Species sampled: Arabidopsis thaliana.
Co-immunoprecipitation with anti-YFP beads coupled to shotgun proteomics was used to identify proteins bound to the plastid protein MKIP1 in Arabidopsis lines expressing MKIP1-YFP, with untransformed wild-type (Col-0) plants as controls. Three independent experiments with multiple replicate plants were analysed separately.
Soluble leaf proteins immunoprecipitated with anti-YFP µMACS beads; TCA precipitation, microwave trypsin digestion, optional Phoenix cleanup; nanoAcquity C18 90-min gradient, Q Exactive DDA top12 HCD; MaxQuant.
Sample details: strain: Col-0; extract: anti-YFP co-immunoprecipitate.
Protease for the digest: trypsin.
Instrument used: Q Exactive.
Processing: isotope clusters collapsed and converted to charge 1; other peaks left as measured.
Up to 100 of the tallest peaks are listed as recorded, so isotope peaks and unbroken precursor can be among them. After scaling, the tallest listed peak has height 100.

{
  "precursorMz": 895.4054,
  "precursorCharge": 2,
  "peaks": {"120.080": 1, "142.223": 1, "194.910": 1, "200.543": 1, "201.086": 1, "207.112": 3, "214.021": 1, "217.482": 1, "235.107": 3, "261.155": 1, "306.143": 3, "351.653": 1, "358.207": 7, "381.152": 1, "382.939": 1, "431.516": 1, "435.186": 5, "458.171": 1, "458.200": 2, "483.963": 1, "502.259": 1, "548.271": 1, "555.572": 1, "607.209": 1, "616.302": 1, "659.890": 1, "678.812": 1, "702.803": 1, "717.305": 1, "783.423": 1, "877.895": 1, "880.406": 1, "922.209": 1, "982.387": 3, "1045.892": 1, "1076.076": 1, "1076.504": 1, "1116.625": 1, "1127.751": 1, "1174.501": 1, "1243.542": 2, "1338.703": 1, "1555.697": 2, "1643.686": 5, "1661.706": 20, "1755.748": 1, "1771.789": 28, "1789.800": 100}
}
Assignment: SFAEILFGGVDNGSPGGK + a calcium ion in place of two protons (+37.947 Da) (site open) [0.40]
Observed mass: 1788.796 Da
Fragment annotation: 1789.800 (parent); 358.207 (y4); 1643.686 (b17); 435.186 (b4); 235.107 (b2); 982.387 (y11); 207.112 (a2); 306.143 (b3); 1555.697 (y16); 548.271 (b5); 1174.501 (b11); 616.302 (y7); 502.259 (y6); 261.155 (y3); 120.080 (immonium F)